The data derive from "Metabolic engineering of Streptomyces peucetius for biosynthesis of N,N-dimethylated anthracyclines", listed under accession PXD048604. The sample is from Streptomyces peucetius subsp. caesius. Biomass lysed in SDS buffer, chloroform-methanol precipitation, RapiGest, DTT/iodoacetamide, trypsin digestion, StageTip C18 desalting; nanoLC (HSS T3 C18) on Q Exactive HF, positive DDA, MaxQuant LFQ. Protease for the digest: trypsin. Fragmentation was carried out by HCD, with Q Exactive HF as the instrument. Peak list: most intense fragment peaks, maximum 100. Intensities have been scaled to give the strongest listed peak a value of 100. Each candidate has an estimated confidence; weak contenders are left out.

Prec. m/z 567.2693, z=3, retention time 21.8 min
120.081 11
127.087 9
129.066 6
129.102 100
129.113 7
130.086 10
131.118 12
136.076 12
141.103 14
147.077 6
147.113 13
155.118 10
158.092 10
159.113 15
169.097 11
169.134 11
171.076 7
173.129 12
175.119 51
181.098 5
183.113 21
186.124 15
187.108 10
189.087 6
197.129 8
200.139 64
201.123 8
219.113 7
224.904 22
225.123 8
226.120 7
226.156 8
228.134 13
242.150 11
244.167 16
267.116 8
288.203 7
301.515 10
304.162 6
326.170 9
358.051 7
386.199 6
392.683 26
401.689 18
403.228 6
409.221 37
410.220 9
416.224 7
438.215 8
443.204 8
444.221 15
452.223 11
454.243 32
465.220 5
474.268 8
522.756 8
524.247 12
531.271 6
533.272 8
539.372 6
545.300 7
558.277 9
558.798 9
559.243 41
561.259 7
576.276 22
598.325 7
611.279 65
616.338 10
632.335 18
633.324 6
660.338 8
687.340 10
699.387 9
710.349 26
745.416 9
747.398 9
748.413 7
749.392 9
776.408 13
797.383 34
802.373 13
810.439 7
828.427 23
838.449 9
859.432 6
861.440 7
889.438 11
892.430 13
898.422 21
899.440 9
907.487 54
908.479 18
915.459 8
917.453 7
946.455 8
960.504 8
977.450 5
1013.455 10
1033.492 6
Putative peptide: (+57.02)-RTEDKDTSVSDSFR, 55% or RTE(+57.02)DKDTSVSDSFR, 15%
What each peak is under the best match: imm F = 120.081; imm R = 129.113; b(2)²⁺ = 158.092; y(1) = 175.119; b(6)-H2O²⁺ = 392.683; b(6)²⁺ = 401.689; y(3) = 409.221; a(3) = 416.224; b(7)-H2O²⁺ = 443.204; b(3) = 444.221; y(4) = 524.247; b(4) = 559.243; prec-H2O³⁺ = 561.259; y(5) = 611.279; b(5) = 687.340; y(6) = 710.349; y(7) = 797.383; b(6) = 802.373; y(8) = 898.422; y(9) = 1013.455